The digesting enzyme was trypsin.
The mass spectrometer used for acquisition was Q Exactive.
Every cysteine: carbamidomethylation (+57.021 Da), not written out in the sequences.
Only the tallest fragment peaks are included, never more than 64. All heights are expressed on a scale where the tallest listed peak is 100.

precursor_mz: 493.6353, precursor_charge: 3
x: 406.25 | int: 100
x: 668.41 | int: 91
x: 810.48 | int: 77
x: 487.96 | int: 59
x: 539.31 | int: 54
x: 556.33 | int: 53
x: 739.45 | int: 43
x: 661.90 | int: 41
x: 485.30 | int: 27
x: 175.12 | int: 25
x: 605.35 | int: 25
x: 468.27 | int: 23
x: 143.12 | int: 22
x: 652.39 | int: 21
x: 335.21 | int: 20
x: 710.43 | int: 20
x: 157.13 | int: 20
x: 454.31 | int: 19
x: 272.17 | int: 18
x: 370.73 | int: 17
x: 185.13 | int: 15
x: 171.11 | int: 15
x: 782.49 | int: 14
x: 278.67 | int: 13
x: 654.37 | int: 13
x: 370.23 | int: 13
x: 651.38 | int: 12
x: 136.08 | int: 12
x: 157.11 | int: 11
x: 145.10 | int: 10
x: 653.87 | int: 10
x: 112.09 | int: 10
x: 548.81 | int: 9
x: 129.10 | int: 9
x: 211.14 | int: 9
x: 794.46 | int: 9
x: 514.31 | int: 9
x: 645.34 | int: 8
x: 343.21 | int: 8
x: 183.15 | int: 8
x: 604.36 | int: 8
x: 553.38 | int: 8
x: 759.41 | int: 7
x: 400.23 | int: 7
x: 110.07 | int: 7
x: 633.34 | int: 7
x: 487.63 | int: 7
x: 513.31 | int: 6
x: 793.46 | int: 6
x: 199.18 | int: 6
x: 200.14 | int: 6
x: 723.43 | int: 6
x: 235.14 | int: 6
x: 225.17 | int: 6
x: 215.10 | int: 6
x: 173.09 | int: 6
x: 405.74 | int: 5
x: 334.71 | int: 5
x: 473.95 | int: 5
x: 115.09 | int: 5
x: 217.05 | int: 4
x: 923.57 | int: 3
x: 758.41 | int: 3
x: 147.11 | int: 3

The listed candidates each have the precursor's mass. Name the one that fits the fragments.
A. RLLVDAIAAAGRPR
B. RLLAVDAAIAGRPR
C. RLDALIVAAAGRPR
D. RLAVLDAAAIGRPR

Choice B (RLLAVDAAIAGRPR). b and y ions matched to peaks: 13 for A, 21 for B, 9 for C and 16 for D.

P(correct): 0.99
Labelled peaks: 406.25 (y8++), 668.41 (b6), 810.48 (b8), 487.96 (precursor-NH3+++), 539.31 (y5-NH3), 556.33 (y5), 739.45 (b7), 661.90 (y13++), 485.30 (y4), 175.12 (y1), 605.35 (y12++), 468.27 (y4-NH3), 143.12 (internal-AV-CO), 652.39 (y6-NH3), 335.21 (y6++), 157.13 (internal-LA-CO), 454.31 (b4), 272.17 (y2), 370.73 (y7++), 185.13 (internal-LA), 171.11 (internal-AV), 782.49 (a8), 278.67 (y5++), 370.23 (b7++), 651.38 (b6-NH3), 157.11 (y1-H2O), 112.09 (imm(R-NH3)), 548.81 (y11++), 794.46 (y8-NH3), 604.36 (b12++), 553.38 (b5), 487.63 (precursor-H2O+++), 793.46 (b8-NH3), 723.43 (y7-NH3), 215.10 (internal-VD), 405.74 (b8++), 334.71 (b6++), 923.57 (b9)